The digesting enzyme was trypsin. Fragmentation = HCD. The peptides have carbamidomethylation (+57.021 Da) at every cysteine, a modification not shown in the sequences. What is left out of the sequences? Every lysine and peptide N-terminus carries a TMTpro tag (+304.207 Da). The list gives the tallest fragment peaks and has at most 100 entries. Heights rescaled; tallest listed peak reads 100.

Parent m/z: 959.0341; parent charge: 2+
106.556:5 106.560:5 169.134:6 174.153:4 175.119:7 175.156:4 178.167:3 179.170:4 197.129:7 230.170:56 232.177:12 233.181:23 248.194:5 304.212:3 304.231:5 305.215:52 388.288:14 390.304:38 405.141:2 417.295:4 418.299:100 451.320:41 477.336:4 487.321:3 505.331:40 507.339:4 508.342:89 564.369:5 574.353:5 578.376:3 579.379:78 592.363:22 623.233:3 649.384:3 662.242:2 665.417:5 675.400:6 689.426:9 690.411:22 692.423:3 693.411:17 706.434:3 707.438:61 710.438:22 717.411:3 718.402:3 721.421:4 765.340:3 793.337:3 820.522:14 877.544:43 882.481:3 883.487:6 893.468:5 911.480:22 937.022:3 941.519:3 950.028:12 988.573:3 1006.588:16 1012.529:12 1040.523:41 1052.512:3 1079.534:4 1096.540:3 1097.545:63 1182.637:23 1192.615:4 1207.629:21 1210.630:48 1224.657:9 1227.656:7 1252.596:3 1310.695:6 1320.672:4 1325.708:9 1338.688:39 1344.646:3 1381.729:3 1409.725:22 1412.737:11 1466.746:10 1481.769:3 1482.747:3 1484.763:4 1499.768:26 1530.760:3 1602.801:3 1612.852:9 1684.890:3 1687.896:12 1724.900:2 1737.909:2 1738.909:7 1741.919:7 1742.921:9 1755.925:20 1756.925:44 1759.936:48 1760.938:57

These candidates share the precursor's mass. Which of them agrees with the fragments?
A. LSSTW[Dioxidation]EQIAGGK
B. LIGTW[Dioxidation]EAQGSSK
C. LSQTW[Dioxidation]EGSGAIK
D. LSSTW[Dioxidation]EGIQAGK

D, which is LSSTW[Dioxidation]EGIQAGK.

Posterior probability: 90%
Annotated peaks: whole tag = 305.215; a(1) = 390.304; int(W[Dioxidation]EG) = 405.141; b(1) = 418.299; y(1) = 451.320; a(2) = 477.336; b(2)-H2O = 487.321; b(2) = 505.331; y(2) = 508.342; a(3) = 564.369; b(3)-H2O = 574.353; y(3) = 579.379; b(3) = 592.363; a(4) = 665.417; b(4)-H2O = 675.400; y(4)-H2O = 689.426; y(4)-NH3 = 690.411; b(4) = 693.411; y(4) = 707.438; y(5) = 820.522; y(6) = 877.544; a(5) = 883.487; b(5)-H2O = 893.468; b(5) = 911.480; precursor-H2O++ = 950.028; y(7)-H2O = 988.573; y(7) = 1006.588; a(6) = 1012.529; b(6) = 1040.523; b(7)-H2O = 1079.534; b(7) = 1097.545; a(8) = 1182.637; b(8)-H2O = 1192.615; y(8)-NH3 = 1207.629; b(8) = 1210.630; y(8) = 1224.657; a(9) = 1310.695; b(9)-H2O = 1320.672; y(9) = 1325.708; b(9) = 1338.688; a(10) = 1381.729; b(10) = 1409.725; y(10) = 1412.737; b(11) = 1466.746; y(11)-H2O = 1481.769; y(11)-NH3 = 1482.747; y(11) = 1499.768